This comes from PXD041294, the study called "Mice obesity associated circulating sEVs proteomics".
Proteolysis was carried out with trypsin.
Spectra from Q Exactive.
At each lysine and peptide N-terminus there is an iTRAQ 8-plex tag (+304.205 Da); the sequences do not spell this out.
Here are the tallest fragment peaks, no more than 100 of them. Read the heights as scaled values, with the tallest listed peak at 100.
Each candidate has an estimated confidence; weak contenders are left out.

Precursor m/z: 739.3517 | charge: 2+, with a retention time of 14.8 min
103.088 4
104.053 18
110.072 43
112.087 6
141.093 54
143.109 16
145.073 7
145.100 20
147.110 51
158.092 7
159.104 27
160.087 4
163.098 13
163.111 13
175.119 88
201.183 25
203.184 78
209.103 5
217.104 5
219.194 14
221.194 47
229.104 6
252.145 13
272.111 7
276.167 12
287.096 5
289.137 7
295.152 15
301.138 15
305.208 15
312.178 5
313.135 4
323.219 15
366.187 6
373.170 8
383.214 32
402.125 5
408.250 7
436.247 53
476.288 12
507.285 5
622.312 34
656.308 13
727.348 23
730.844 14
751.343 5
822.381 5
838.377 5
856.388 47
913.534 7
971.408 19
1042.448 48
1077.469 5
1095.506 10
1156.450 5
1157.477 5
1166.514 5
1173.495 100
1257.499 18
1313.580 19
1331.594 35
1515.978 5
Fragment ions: 175.119 is y1 +R, 312.178 is y2 +H, 383.214 is y3 +A, 656.308 is y6 +GSE, 727.348 is y7 +A, 856.388 is y8 +E, 971.408 is y9 +D, 1042.448 is y10 +A, 436.247 is b1 +M, 507.285 is b2 +A, 622.312 is b3 +D, 751.343 is b4 +E, 822.381 is b5 +A, 1095.506 is b8 +GSE, 1166.514 is b9 +A, 158.092 is y1-NH3, 295.152 is y2-NH3, 366.187 is y3-NH3, 838.377 is y8-H2O, 1077.469 is b8-H2O, 408.250 is a1, 730.844 is parent-NH3²⁺, 209.103 is int AH, 104.053 is imm M, 110.072 is imm H, 112.087 is imm R-NH3
Candidates: {"MADEAGSEAHR": "99%"}
Modifications: only the fixed ones
Explained intensity: 43%
Bond coverage: 8 of 10
Measured neutral mass: 1476.689 Da